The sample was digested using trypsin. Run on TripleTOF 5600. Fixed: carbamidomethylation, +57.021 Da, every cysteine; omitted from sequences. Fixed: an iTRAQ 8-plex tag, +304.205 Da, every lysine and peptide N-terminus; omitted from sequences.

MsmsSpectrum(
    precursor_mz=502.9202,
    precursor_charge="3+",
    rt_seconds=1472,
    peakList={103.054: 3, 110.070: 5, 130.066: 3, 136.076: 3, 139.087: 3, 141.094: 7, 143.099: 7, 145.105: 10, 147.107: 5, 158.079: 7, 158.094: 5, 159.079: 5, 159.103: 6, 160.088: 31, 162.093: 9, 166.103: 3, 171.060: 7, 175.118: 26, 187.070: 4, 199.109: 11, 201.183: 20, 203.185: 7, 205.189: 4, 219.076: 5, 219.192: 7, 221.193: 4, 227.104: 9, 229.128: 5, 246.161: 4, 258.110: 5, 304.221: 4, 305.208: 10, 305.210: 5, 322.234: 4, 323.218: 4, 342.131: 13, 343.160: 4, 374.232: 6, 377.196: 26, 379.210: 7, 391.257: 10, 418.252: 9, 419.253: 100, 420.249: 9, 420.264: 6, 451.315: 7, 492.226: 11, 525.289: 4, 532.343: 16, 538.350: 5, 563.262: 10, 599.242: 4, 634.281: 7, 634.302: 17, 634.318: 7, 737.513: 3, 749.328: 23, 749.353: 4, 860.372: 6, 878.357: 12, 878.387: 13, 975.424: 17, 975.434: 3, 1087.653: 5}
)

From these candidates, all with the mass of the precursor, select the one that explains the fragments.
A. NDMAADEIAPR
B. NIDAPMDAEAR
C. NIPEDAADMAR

C fits best. b and y ions matched to peaks: 2 for A, 4 for B and 10 for C.

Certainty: 99%
Assigned peaks:
158.094 → y1-NH3
175.118 → y1
187.070 → internal-DA
199.109 → internal-PE-CO
227.104 → internal-PE
229.128 → y2-NH3
258.110 → internal-DAA
342.131 → internal-PED
377.196 → y3
391.257 → a1
419.253 → b1
492.226 → y4
532.343 → b2
563.262 → y5
634.302 → y6
749.328 → y7
860.372 → y8-H2O
878.357 → y8
975.424 → y9